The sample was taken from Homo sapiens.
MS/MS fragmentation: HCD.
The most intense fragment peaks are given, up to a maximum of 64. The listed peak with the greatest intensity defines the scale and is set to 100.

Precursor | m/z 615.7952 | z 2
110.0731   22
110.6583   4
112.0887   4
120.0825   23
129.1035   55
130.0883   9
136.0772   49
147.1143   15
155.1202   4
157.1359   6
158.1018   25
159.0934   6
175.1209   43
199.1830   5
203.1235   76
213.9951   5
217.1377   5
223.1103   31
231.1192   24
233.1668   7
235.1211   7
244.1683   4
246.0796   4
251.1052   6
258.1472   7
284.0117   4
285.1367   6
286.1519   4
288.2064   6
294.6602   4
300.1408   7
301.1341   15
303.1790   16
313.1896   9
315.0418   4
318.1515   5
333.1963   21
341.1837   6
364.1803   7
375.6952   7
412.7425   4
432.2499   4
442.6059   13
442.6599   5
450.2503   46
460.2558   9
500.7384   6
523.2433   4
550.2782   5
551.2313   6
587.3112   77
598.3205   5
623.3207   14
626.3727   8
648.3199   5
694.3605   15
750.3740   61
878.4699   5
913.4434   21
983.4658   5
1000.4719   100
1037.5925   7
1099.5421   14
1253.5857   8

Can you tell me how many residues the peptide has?
9 residues long.

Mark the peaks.
imm H 110.0731
imm R-17 112.0887
imm F 120.0825
imm Y 136.0772
y1 175.1209
a2 203.1235
int SY-28 223.1103
b2 231.1192
int SY 251.1052
int HF 285.1367
y2-17 286.1519
b3-18 300.1408
int YH 301.1341
y2 303.1790
b3 318.1515
y5^2 375.6952
y3 450.2503
y7^2 500.7384
y8^2 550.2782
int SYYH 551.2313
y4 587.3112
y5 750.3740
y6 913.4434
y7 1000.4719
y8 1099.5421

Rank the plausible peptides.
MVSYYHFQR
Probability correct: 0.99

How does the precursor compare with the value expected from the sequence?
Calculated m/z: 615.7899; error: +8.7 ppm.

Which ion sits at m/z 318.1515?
m/z 318.1515 is assigned as b3, that is, the first 3 residues (MVS), charge 1+.

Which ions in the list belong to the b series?
b2 and b3.

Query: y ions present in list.
y1, y2, y3, y4, y5, y6, y7 and y8.